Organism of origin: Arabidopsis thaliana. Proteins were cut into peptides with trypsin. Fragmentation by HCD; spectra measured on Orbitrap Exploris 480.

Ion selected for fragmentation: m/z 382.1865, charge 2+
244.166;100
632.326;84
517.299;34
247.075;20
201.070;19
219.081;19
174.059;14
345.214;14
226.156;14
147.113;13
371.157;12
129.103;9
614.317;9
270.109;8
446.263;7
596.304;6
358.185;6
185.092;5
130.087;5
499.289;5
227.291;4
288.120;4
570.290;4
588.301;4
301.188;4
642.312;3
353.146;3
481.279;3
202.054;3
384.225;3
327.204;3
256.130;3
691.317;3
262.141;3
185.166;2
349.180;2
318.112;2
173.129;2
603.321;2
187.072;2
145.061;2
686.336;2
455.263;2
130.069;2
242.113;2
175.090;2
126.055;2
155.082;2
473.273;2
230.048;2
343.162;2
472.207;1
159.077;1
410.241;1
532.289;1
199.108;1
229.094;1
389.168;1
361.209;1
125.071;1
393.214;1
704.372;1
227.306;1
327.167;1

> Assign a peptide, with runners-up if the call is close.
MDATTPK
How sure: almost certain, 99%

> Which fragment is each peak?
129.103 = y1-H2O+, 130.087 = y1-NH3+, 147.113 = y1+, 159.077 = internal DA-CO, 187.072 = internal DA, 199.108 = internal TP, 219.081 = a2+, 226.156 = y2-H2O+, 244.166 = y2+, 247.075 = b2+, 270.109 = internal DAT-H2O, 288.120 = internal DAT, 318.112 = b3+, 327.204 = y3-H2O+, 345.214 = y3+, 389.168 = internal DATT, 446.263 = y4+, 499.289 = y5-H2O+, 517.299 = y5+, 614.317 = y6-H2O+, 632.326 = y6+

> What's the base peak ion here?
Peak at m/z 244.166, assigned y2+: the last 2 residues (PK), charge 1+.

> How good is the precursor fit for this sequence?
Theoretical m/z 382.1864; mass error +0.3 ppm.

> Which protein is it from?
Elongation factor 1-alpha 1 (A1, P0DH99), residues 155 to 161 (not unique: other genes encoding it, 2).

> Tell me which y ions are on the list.
y1, y2, y3, y4, y5 and y6.